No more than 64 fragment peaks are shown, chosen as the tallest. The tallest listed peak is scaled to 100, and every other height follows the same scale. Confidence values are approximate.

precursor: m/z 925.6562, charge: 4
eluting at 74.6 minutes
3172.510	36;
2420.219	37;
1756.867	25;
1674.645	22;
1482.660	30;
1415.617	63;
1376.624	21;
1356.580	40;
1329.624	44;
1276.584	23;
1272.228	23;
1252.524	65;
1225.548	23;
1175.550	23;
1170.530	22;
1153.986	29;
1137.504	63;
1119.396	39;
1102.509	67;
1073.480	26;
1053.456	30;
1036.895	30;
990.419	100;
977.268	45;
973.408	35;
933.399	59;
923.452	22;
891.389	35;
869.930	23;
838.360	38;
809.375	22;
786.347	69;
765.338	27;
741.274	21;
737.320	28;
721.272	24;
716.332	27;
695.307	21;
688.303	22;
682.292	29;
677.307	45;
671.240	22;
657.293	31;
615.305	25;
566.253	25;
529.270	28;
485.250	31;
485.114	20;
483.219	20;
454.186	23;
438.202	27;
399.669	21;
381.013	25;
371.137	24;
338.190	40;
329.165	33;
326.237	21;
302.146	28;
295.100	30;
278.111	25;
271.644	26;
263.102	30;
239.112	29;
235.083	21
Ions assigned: -
ID: unidentified
Precursor neutral mass: 3698.596 Da

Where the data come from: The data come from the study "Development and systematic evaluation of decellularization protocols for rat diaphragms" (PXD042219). The sample comes from Rattus norvegicus. Digested with trypsin. Instrument = impact II.